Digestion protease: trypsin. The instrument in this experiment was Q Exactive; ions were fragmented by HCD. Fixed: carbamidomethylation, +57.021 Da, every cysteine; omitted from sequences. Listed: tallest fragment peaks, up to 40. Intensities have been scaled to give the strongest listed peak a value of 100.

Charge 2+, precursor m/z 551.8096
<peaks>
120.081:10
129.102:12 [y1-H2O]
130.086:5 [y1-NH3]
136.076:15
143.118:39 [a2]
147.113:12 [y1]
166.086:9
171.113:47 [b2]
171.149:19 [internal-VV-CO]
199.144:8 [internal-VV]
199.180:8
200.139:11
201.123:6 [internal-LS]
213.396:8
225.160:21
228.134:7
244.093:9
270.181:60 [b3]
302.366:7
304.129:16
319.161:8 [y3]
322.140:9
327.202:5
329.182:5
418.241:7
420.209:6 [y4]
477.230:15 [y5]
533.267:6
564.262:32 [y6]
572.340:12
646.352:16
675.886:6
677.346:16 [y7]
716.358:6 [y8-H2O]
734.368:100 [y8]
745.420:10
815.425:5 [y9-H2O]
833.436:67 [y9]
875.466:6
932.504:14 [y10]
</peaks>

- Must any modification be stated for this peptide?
  None to report.

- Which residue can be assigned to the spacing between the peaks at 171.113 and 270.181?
  The distance between the peaks is 99.068, which fits the residue mass of valine (V), 99.068.

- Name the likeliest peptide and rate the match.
  GLVVGLSGTGDK
Probability: 0.99

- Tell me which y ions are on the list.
  y1, y3, y4, y5, y6, y7, y8, y9 and y10.

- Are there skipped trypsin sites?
  None were missed.